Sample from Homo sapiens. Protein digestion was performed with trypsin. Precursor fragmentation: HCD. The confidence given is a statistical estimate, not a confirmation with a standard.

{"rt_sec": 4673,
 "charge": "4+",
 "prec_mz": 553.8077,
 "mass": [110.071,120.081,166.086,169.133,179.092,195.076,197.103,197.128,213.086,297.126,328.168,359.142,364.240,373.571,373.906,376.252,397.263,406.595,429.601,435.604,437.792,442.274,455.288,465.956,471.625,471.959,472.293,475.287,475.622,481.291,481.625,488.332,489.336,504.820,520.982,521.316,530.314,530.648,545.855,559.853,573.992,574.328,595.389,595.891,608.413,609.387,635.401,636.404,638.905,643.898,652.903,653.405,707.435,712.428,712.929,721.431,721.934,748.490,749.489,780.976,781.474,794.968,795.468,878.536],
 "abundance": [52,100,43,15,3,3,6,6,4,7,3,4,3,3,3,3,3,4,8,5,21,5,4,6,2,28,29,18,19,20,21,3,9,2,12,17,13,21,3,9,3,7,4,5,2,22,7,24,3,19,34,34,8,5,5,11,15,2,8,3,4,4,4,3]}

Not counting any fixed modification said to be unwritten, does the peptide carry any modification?
Yes, list a TMTpro tag on the N-terminus and a TMTpro tag on K2.

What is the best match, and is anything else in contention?
[+304.2071]-HK[+304.2071]PFVSHFMPVMF
Match probability: 0.99
Competing matches: none found

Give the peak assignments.
immonium H (110.07), immonium F (120.08), y_1 (166.09), int. PV-CO (169.13), int. PV (197.13), y_2 (297.13), int. MPV (328.17), b_4+++ (373.57), b_4+++ isotope (373.91), b_5+++ (406.60), b_6+++ (435.60), b_2++ (437.79), b_1 (442.27), b_7+++ (481.29), b_7+++ isotope (481.63), b_8+++ (530.31), b_8+++ isotope (530.65), b_4++ (559.85), b_9+++ (573.99), b_5++ (609.39), b_6-H2O++ (643.90), b_6++ (652.90), b_6++ isotope (653.41), b_7-H2O++ (712.43), b_7-H2O++ isotope (712.93), b_7++ (721.43), b_7++ isotope (721.93), b_8++ (794.97), b_8++ isotope (795.47)

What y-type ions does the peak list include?
y1 and y2.

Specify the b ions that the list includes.
b1, b2, b4, b5, b6, b7, b8 and b9.

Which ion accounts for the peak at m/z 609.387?
Identity of m/z 609.387: b_5++ - the first 5 residues (HKPFV), charge 2+.

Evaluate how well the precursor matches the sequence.
Theoretical m/z 553.8068; mass error +1.6 ppm.